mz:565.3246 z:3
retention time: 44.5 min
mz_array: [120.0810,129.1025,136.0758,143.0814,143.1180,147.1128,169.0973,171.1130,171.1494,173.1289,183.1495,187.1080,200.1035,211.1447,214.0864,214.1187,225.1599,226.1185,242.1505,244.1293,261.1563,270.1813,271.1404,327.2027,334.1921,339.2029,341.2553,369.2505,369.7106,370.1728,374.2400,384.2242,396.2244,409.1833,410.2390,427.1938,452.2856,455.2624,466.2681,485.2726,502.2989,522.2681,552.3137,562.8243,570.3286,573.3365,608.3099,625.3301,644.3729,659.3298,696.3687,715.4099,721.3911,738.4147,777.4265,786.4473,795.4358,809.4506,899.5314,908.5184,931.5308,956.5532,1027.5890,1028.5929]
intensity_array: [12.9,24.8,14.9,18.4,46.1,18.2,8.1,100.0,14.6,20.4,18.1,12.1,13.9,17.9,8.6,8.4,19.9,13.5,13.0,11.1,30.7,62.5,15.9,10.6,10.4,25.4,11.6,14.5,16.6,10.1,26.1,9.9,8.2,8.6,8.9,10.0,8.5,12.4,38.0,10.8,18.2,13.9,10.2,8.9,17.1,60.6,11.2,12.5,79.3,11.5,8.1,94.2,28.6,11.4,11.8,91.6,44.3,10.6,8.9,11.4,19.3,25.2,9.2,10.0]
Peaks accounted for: 171.1130 b2 | 715.4099 y7 | 786.4473 y8 | 644.3729 y6 | 270.1813 b3 | 573.3365 y5 | 143.1180 a2 | 795.4358 b10 | 261.1563 y2 | 374.2400 y3 | 339.2029 int. PAGL | 956.5532 y10 | 129.1025 y1-H2O | 143.0814 int. AA | 147.1128 y1 | 502.2989 y4 | 570.3286 b7 | 271.1404 int. AAQ | 369.2505 b4 | 200.1035 int. AQ | 226.1185 int. GPA | 242.1505 int. QL | 777.4265 b10-H2O | 341.2553 a4 | 738.4147 b9 | 908.5184 b11 | 244.1293 y2-NH3 | 485.2726 y4-NH3 | 327.2027 int. AVVG | 552.3137 b7-H2O | 1028.5929 y11+i | 384.2242 int. AAQL | 1027.5890 y11 | 562.8243 y12²⁺ | 899.5314 y9 | 410.2390 int. PAGLA | 214.1187 int. AAA | 169.0973 int. PA
Candidate peptides:
1) VAVVGSGPAGLAAAAQLNK 0.99
Mods: none
Molecular formula: C74H128N22O23
Calculated monoisotopic mass: 1692.9523 Da
Explained intensity: 73%
Bonds covered: 15 of 18
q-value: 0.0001
Source protein: NADH-glutamate synthase small subunit (gltD, P72762)
Position in protein: 155-173
Taxon: Synechocystis sp.
Neutral mass: 1692.952 Da

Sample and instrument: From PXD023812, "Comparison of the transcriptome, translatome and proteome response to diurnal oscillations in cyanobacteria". Species: Synechocystis sp. PCC 6803 substr. GT-I. The study asks why oscillating transcription under day-night cycles does not translate into oscillating protein levels in cyanobacteria. Synechocystis sp. PCC 6803 was grown in a turbidostat photobioreactor under an artificial sinusoidal day-night light regime and sampled at five diurnal time points in duplicate. The runs are the shotgun proteomics layer of a transcriptome, translatome and proteome comparison. Conditions of this sample: strain: PCC 6803 substrain GT-I; material: cells; medium: BG-11; setting: turbidostat photobioreactor, artificial day-night light regime, 7% CO2. Proteins were subjected to digestion with trypsin. Data were collected with HCD fragmentation on Q Exactive HF.